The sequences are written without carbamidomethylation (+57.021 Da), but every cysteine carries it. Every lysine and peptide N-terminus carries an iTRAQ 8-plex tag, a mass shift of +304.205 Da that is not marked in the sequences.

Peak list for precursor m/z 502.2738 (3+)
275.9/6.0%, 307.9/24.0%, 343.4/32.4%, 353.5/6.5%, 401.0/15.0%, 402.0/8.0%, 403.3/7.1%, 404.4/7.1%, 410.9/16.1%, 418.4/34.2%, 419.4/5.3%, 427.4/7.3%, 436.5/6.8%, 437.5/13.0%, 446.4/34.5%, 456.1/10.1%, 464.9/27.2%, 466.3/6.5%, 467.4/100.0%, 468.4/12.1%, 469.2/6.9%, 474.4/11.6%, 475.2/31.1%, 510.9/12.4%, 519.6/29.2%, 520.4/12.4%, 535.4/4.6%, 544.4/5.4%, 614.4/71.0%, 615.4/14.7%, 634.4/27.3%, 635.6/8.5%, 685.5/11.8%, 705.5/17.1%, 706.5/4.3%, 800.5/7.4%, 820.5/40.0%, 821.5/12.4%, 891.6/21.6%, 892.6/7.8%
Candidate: LTDADAM[+31.9898]K (prob. 90%)
Mods: dioxidation on M7; Chemical formula: C49[13C]14H109N15[15N]2O22S; Theoretical neutral mass: 1503.8064 Da; Bonds covered: 5 of 7; Neutral mass: 1503.800 Da
Assignments: 614.4: y2; 307.9: y2^2+; 685.5: y3; 343.4: y3^2+; 800.5: y4; 401.0: y4^2+; 436.5: y5^2+; 544.4: y7^2+; 418.4: b1; 634.4: b3; 705.5: b4; 353.5: b4^2+; 820.5: b5; 410.9: b5^2+; 891.6: b6; 446.4: b6^2+; 427.4: y5-18^2+; 535.4: y7-18^2+; 437.5: b6-18^2+; 419.4: b1 iso1; 615.4: y2 iso1; 635.6: b3 iso1; 706.5: b4 iso1; 821.5: b5 iso1; 892.6: b6 iso1

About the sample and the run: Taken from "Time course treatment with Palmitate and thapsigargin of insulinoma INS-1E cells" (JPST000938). The analysed material came from Rattus rattus. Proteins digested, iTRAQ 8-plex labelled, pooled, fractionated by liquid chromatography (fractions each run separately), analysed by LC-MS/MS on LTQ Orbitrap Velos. Conditions of this sample: material: INS-1E insulinoma cells; strain: INS-1E. Digestion enzyme: trypsin. Tandem mass spectra were obtained on LTQ Orbitrap Velos by means of CID fragmentation. Fragments were measured at unit resolution, so match them within 0.5 m/z.